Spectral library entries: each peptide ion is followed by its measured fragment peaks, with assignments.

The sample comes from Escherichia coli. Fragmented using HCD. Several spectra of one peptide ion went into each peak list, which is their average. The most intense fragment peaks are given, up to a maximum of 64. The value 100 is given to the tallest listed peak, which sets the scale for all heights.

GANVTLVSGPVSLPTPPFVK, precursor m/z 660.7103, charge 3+
{"mz": 143.118, "int": 7}
{"mz": 147.113, "int": 15} "y1"
{"mz": 155.081, "int": 7} "int GP"
{"mz": 157.134, "int": 6}
{"mz": 159.092, "int": 7}
{"mz": 169.097, "int": 5} "int VS-18"
{"mz": 169.134, "int": 18}
{"mz": 171.113, "int": 17}
{"mz": 173.129, "int": 9}
{"mz": 175.120, "int": 15}
{"mz": 183.149, "int": 10} "int LP-28"
{"mz": 185.129, "int": 6}
{"mz": 185.165, "int": 11} "int LV-28"
{"mz": 186.124, "int": 12} "int NV-28"
{"mz": 187.108, "int": 6} "int VS"
{"mz": 187.144, "int": 13} "int TL-28"
{"mz": 197.129, "int": 9} "y3^2+"
{"mz": 211.144, "int": 6} "int LP"
{"mz": 213.160, "int": 6} "int LV"
{"mz": 214.119, "int": 6} "int NV"
{"mz": 215.139, "int": 18} "int TL"
{"mz": 217.137, "int": 18} "int PF-28"
{"mz": 242.150, "int": 7}
{"mz": 243.109, "int": 30} "b3"
{"mz": 245.131, "int": 13} "int PF"
{"mz": 266.150, "int": 6} "int PVS-18"
{"mz": 270.182, "int": 6}
{"mz": 284.160, "int": 6} "int PVS"
{"mz": 286.140, "int": 5}
{"mz": 294.181, "int": 11} "y5^2+"
{"mz": 297.156, "int": 9}
{"mz": 307.143, "int": 6}
{"mz": 313.187, "int": 9}
{"mz": 313.224, "int": 5}
{"mz": 314.181, "int": 16} "a4"
{"mz": 323.172, "int": 5}
{"mz": 342.178, "int": 18} "b4"
{"mz": 393.232, "int": 14} "y7^2+"
{"mz": 417.180, "int": 6}
{"mz": 441.250, "int": 12} "int PPFV"
{"mz": 443.225, "int": 7} "b5"
{"mz": 459.260, "int": 8}
{"mz": 490.302, "int": 9} "y4"
{"mz": 538.299, "int": 11} "b6-18"
{"mz": 539.291, "int": 6}
{"mz": 556.308, "int": 9} "b6"
{"mz": 569.344, "int": 8}
{"mz": 587.356, "int": 100} "y5"
{"mz": 620.341, "int": 11}
{"mz": 638.352, "int": 6} "b7-17"
{"mz": 639.351, "int": 8} "int PTPPFV"
{"mz": 655.375, "int": 9} "b7"
{"mz": 688.401, "int": 9} "y6"
{"mz": 698.386, "int": 8}
{"mz": 767.447, "int": 14} "y7-18"
{"mz": 770.444, "int": 7}
{"mz": 781.415, "int": 5} "b9-18"
{"mz": 782.880, "int": 7}
{"mz": 785.456, "int": 76} "y7"
{"mz": 832.432, "int": 6}
{"mz": 898.536, "int": 7} "y8"
{"mz": 985.572, "int": 14} "y9"
{"mz": 1014.494, "int": 6}
{"mz": 1325.739, "int": 6} "y13"
Posterior probability: 0.99

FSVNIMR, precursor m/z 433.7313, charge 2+
{"mz": 70.066, "int": 60}
{"mz": 72.082, "int": 64} "V immonium"
{"mz": 74.061, "int": 3}
{"mz": 84.045, "int": 4}
{"mz": 84.081, "int": 9}
{"mz": 86.097, "int": 61} "L/I immonium"
{"mz": 102.056, "int": 5}
{"mz": 104.053, "int": 10} "M immonium"
{"mz": 110.072, "int": 14}
{"mz": 115.087, "int": 4}
{"mz": 116.071, "int": 9}
{"mz": 120.081, "int": 100} "F immonium"
{"mz": 127.087, "int": 4}
{"mz": 129.103, "int": 12}
{"mz": 130.087, "int": 4}
{"mz": 136.076, "int": 22}
{"mz": 141.102, "int": 5}
{"mz": 143.118, "int": 3}
{"mz": 147.113, "int": 8}
{"mz": 155.082, "int": 15}
{"mz": 157.134, "int": 3}
{"mz": 159.092, "int": 4}
{"mz": 159.113, "int": 5} "int SV-28"
{"mz": 162.092, "int": 7}
{"mz": 169.098, "int": 5} "int SV-18"
{"mz": 173.129, "int": 6}
{"mz": 175.120, "int": 15} "y1"
{"mz": 183.150, "int": 6}
{"mz": 187.108, "int": 4} "int SV"
{"mz": 187.144, "int": 3}
{"mz": 200.140, "int": 5}
{"mz": 201.124, "int": 5}
{"mz": 204.135, "int": 4}
{"mz": 207.113, "int": 21} "a2"
{"mz": 211.144, "int": 3}
{"mz": 213.124, "int": 11}
{"mz": 217.100, "int": 4} "b2-18"
{"mz": 217.136, "int": 8} "int IM-28"
{"mz": 223.156, "int": 6}
{"mz": 226.119, "int": 3}
{"mz": 226.156, "int": 3}
{"mz": 229.156, "int": 49}
{"mz": 233.166, "int": 5}
{"mz": 235.108, "int": 10} "b2"
{"mz": 244.132, "int": 4}
{"mz": 244.166, "int": 13}
{"mz": 245.131, "int": 3} "int IM"
{"mz": 251.151, "int": 8}
{"mz": 286.177, "int": 13}
{"mz": 289.133, "int": 4} "y2-17"
{"mz": 302.151, "int": 5}
{"mz": 306.160, "int": 5} "y2"
{"mz": 320.163, "int": 4}
{"mz": 340.162, "int": 3}
{"mz": 352.199, "int": 3}
{"mz": 413.748, "int": 6}
{"mz": 419.245, "int": 6} "y3"
{"mz": 423.200, "int": 3}
{"mz": 516.262, "int": 4} "y4-17"
{"mz": 527.806, "int": 10}
{"mz": 533.288, "int": 21} "y4"
{"mz": 605.328, "int": 4}
{"mz": 632.356, "int": 21} "y5"
{"mz": 719.388, "int": 20} "y6"
Posterior probability: 0.99

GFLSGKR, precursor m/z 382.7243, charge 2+
{"mz": 55.055, "int": 2}
{"mz": 56.050, "int": 2}
{"mz": 62.262, "int": 2}
{"mz": 69.071, "int": 2}
{"mz": 70.066, "int": 9}
{"mz": 72.081, "int": 47}
{"mz": 74.061, "int": 6}
{"mz": 84.045, "int": 4}
{"mz": 84.081, "int": 9} "K-17 immonium"
{"mz": 86.097, "int": 100} "L/I immonium"
{"mz": 87.056, "int": 2}
{"mz": 88.040, "int": 2}
{"mz": 102.055, "int": 3}
{"mz": 104.053, "int": 3}
{"mz": 110.072, "int": 14}
{"mz": 112.087, "int": 2} "R-17 immonium"
{"mz": 120.081, "int": 31} "F immonium"
{"mz": 129.066, "int": 2}
{"mz": 129.102, "int": 13}
{"mz": 130.087, "int": 2}
{"mz": 136.076, "int": 4}
{"mz": 141.102, "int": 2}
{"mz": 143.118, "int": 3}
{"mz": 147.113, "int": 3}
{"mz": 158.092, "int": 3} "y1-17"
{"mz": 166.061, "int": 3}
{"mz": 167.093, "int": 2}
{"mz": 171.113, "int": 3}
{"mz": 175.119, "int": 20} "y1"
{"mz": 177.102, "int": 62} "a2"
{"mz": 183.113, "int": 2} "int LS-18"
{"mz": 185.165, "int": 6}
{"mz": 186.124, "int": 3} "int GK"
{"mz": 187.108, "int": 2}
{"mz": 191.118, "int": 5}
{"mz": 197.129, "int": 5}
{"mz": 201.124, "int": 3} "int LS"
{"mz": 205.097, "int": 22} "b2"
{"mz": 215.139, "int": 4}
{"mz": 224.138, "int": 3} "y4^2+"
{"mz": 232.141, "int": 3}
{"mz": 233.165, "int": 3}
{"mz": 235.119, "int": 5}
{"mz": 262.151, "int": 6}
{"mz": 271.674, "int": 2} "y5-18^2+"
{"mz": 280.679, "int": 15} "y5^2+"
{"mz": 285.135, "int": 7}
{"mz": 318.182, "int": 2} "b3"
{"mz": 354.214, "int": 4} "y6^2+"
{"mz": 359.204, "int": 3}
{"mz": 360.186, "int": 3}
{"mz": 360.236, "int": 10} "y3"
{"mz": 365.206, "int": 2}
{"mz": 377.178, "int": 4}
{"mz": 430.242, "int": 3} "y4-17"
{"mz": 447.267, "int": 51} "y4"
{"mz": 449.193, "int": 13}
{"mz": 484.229, "int": 2}
{"mz": 542.340, "int": 2} "y5-18"
{"mz": 543.326, "int": 2} "y5-17"
{"mz": 545.267, "int": 5}
{"mz": 560.352, "int": 38} "y5"
{"mz": 599.258, "int": 3}
{"mz": 600.312, "int": 9}
Posterior probability: 0.98

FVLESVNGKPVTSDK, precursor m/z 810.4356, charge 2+
{"mz": 120.081, "int": 20} "F immonium"
{"mz": 129.103, "int": 10} "y1-18"
{"mz": 130.087, "int": 4} "y1-17"
{"mz": 147.113, "int": 9} "y1"
{"mz": 183.150, "int": 4}
{"mz": 211.145, "int": 9}
{"mz": 215.140, "int": 5} "int LE-28"
{"mz": 217.119, "int": 7}
{"mz": 219.150, "int": 38} "a2"
{"mz": 226.119, "int": 3}
{"mz": 243.134, "int": 10} "int LE"
{"mz": 244.131, "int": 4} "y2-18"
{"mz": 247.145, "int": 41} "b2"
{"mz": 262.141, "int": 5} "y2"
{"mz": 314.172, "int": 22}
{"mz": 326.208, "int": 5}
{"mz": 330.167, "int": 7} "int LES"
{"mz": 344.147, "int": 8}
{"mz": 349.173, "int": 7} "y3"
{"mz": 360.231, "int": 10} "b3"
{"mz": 372.142, "int": 67}
{"mz": 428.215, "int": 5}
{"mz": 439.223, "int": 6}
{"mz": 450.220, "int": 10} "y4"
{"mz": 457.231, "int": 37}
{"mz": 467.215, "int": 11}
{"mz": 485.227, "int": 100}
{"mz": 489.273, "int": 5} "b4"
{"mz": 558.293, "int": 4} "b5-18"
{"mz": 566.306, "int": 9} "y11^2+"
{"mz": 582.279, "int": 13}
{"mz": 630.827, "int": 7} "y12^2+"
{"mz": 646.343, "int": 39} "y6"
{"mz": 667.369, "int": 14}
{"mz": 677.352, "int": 7}
{"mz": 687.369, "int": 22} "y13^2+"
{"mz": 694.352, "int": 30}
{"mz": 695.363, "int": 44}
{"mz": 831.459, "int": 12} "y8"
{"mz": 907.424, "int": 21}
{"mz": 928.483, "int": 5} "y9-17"
{"mz": 945.502, "int": 22} "y9"
{"mz": 1044.570, "int": 10} "y10"
{"mz": 1114.569, "int": 5} "y11-17"
{"mz": 1131.603, "int": 21} "y11"
{"mz": 1134.551, "int": 15}
{"mz": 1260.645, "int": 14} "y12"
{"mz": 1373.728, "int": 12} "y13"
Posterior probability: 0.99

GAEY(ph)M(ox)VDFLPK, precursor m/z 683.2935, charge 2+
{"mz": 101.071, "int": 22} "a2"
{"mz": 102.055, "int": 20} "E immonium"
{"mz": 110.072, "int": 9}
{"mz": 120.081, "int": 12} "F immonium"
{"mz": 129.066, "int": 23} "b2"
{"mz": 129.102, "int": 21} "y1-18"
{"mz": 130.087, "int": 8} "y1-17"
{"mz": 133.043, "int": 12}
{"mz": 136.062, "int": 26}
{"mz": 136.076, "int": 17} "Y immonium"
{"mz": 147.113, "int": 21} "y1"
{"mz": 155.118, "int": 7}
{"mz": 173.129, "int": 12}
{"mz": 175.119, "int": 12}
{"mz": 183.113, "int": 12}
{"mz": 201.123, "int": 15}
{"mz": 226.082, "int": 5}
{"mz": 226.155, "int": 15} "y2-18"
{"mz": 229.101, "int": 6}
{"mz": 229.118, "int": 7}
{"mz": 239.095, "int": 5}
{"mz": 244.093, "int": 9}
{"mz": 244.166, "int": 95} "y2"
{"mz": 246.127, "int": 100}
{"mz": 258.109, "int": 7} "b3"
{"mz": 261.126, "int": 6}
{"mz": 265.119, "int": 15}
{"mz": 274.104, "int": 6}
{"mz": 274.122, "int": 20}
{"mz": 282.182, "int": 8}
{"mz": 327.074, "int": 5}
{"mz": 343.144, "int": 6}
{"mz": 355.069, "int": 15}
{"mz": 357.250, "int": 13} "y3"
{"mz": 359.029, "int": 14}
{"mz": 361.154, "int": 8}
{"mz": 373.080, "int": 7}
{"mz": 376.151, "int": 6}
{"mz": 419.089, "int": 7}
{"mz": 428.037, "int": 5}
{"mz": 429.089, "int": 7}
{"mz": 502.105, "int": 18}
{"mz": 504.318, "int": 11} "y4"
{"mz": 578.260, "int": 7}
{"mz": 619.346, "int": 14} "y5"
{"mz": 652.201, "int": 5}
{"mz": 661.347, "int": 5}
{"mz": 705.368, "int": 46}
{"mz": 716.198, "int": 14}
{"mz": 718.413, "int": 10} "y6"
{"mz": 722.373, "int": 15}
{"mz": 801.451, "int": 5} "y7-64"
{"mz": 818.452, "int": 25}
{"mz": 823.420, "int": 9}
{"mz": 865.450, "int": 5} "y7"
{"mz": 907.453, "int": 6}
{"mz": 933.479, "int": 13}
{"mz": 937.508, "int": 5}
{"mz": 1004.515, "int": 8}
{"mz": 1007.503, "int": 5}
{"mz": 1008.503, "int": 8}
{"mz": 1044.481, "int": 5} "y8-64"
{"mz": 1091.549, "int": 46}
{"mz": 1108.478, "int": 5} "y8"
Posterior probability: 0.99